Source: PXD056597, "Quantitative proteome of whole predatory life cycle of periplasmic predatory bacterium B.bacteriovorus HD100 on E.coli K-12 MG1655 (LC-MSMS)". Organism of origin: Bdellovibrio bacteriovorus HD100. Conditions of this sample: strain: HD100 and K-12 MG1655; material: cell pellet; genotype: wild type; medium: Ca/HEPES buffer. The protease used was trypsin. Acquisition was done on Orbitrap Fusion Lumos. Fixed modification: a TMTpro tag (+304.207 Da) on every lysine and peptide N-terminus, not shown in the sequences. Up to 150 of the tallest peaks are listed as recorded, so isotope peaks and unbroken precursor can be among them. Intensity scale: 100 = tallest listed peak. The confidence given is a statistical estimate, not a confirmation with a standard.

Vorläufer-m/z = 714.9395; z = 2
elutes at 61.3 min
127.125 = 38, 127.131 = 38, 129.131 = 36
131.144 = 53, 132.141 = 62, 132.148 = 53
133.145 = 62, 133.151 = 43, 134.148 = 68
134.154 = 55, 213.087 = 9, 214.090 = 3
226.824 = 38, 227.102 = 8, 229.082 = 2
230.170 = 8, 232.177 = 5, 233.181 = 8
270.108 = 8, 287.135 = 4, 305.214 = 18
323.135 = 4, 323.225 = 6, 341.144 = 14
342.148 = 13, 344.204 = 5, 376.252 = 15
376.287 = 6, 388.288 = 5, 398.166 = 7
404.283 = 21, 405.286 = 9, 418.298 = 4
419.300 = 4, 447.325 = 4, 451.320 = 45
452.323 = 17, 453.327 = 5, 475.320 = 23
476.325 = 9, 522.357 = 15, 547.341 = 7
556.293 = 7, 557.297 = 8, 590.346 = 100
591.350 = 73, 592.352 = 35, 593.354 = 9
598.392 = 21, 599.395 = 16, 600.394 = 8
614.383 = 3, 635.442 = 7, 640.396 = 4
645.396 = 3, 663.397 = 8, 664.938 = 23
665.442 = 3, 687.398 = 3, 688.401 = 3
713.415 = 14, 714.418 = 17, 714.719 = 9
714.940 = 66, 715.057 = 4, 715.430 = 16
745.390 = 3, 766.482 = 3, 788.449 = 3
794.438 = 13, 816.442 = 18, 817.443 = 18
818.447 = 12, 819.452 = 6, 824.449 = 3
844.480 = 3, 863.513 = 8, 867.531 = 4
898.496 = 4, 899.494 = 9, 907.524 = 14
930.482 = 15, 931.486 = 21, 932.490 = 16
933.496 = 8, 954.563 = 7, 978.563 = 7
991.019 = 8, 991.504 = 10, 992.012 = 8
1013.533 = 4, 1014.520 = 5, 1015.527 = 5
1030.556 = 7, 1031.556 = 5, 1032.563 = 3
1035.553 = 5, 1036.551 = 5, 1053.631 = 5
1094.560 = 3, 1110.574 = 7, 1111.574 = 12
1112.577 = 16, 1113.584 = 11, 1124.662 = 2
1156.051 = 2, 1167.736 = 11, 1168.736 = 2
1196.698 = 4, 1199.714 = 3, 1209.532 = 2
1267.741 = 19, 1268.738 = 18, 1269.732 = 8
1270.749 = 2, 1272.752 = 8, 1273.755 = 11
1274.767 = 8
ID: AVSTMIAK
Estimated probability: 99%
Molecular formula: C51[13C]14H115N11[15N]4O17S | Precursor mass error: -1.6 ppm | Bond coverage: 7 of 7 | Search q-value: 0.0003 | Protein: AMP nucleosidase (amn, Q6MNL5) | Protein positions: 139-146 | Protein's organism: Bdellovibrio bacteriovorus
Explained peaks:
tag reporter	127.125
tag reporter	127.131
tag reporter	129.131
tag reporter	131.144
tag reporter	132.141
tag reporter	132.148
tag reporter	133.145
tag reporter	133.151
tag reporter	134.148
tag reporter	134.154
tag ion	305.214
b1	376.252
a2	447.325
y1	451.320
y1 iso1	452.323
y1 iso2	453.327
b2	475.320
b2 iso1	476.325
y2	522.357
y3	635.442
b4-H2O	645.396
b4	663.397
prec++	714.940
y4	766.482
b5	794.438
y5	867.531
b6	907.524
y6	954.563
b7	978.563
y7	1053.631
Looks chimeric with: VADPENVPDGQDFK (3+), giving b3 590.346, y2 598.392, b4 687.398, y3 713.415, b5 816.442, y5 898.496, b6 930.482, y7 1110.574